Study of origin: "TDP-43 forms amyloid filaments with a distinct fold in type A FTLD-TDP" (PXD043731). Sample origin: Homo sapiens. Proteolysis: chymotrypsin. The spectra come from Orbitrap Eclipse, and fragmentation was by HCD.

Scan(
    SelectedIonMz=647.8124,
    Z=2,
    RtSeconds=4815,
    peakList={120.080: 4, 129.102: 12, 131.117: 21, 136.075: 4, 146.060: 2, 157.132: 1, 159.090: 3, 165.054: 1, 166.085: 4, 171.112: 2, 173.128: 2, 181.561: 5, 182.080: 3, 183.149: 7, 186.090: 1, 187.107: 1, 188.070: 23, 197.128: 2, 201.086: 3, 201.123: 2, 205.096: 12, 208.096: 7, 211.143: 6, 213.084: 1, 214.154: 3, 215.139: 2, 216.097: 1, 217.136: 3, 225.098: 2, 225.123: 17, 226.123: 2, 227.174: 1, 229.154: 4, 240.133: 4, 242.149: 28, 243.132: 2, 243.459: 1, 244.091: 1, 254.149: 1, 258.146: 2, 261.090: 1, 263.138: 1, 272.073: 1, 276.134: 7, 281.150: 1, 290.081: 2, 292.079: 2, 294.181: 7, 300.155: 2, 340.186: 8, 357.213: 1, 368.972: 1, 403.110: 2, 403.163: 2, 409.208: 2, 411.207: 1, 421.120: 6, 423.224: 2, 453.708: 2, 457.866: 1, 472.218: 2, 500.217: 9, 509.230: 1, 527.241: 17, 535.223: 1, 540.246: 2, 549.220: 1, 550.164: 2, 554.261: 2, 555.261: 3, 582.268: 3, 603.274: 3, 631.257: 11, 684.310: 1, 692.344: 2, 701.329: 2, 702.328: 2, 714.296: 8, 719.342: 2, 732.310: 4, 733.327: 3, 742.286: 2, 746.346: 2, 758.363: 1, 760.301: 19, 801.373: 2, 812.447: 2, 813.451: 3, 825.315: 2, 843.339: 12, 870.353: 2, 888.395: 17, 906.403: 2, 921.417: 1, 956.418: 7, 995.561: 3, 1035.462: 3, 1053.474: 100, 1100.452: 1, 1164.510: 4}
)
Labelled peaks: y8 (1053.474), b2 (242.149), int(PLEC(cam)ME) (760.301), b2-NH3 (225.123), y8 2+ (527.241), y6 (843.339), int(PLEC(cam)M) (631.257), int(PLEC(cam)) (500.217), int(PLE) (340.186), y5 (714.296), int(PL-CO) (183.149), y7 (956.418), y2 (294.181), int(EC(cam)M) (421.120), int(PL) (211.143), int(EK-H2O) (240.133), y9-NH3 (1164.510), immonium F (120.080), y1 (166.085), a2 (214.154), y8-H2O (1035.462), y9-H2O 2+ (582.268), y4 (554.261), int(EC(cam)) (290.081), int(EC(cam)M-H2O) (403.110), int(EK) (258.146), int(EC(cam)ME) (550.164), int(LEC(cam)) (403.163), int(LE-CO) (215.139), y3 (423.224), int(C(cam)M) (292.079), int(LE) (243.132), int(ME) (261.090)
Proposed peptides: {"IQPLEC(cam)MEKF": 0.99}
Chemical formula: C57H91N13O17S2
Calculated mass: 1293.6097 Da
Error: +0.4 ppm
Explained intensity: 59%
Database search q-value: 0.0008
Protein: WD repeat-containing protein 47 (WDR47, O94967)
Organism: Homo sapiens
Precursor neutral mass: 1293.610 Da
Residues the ladder does not order: I1-Q2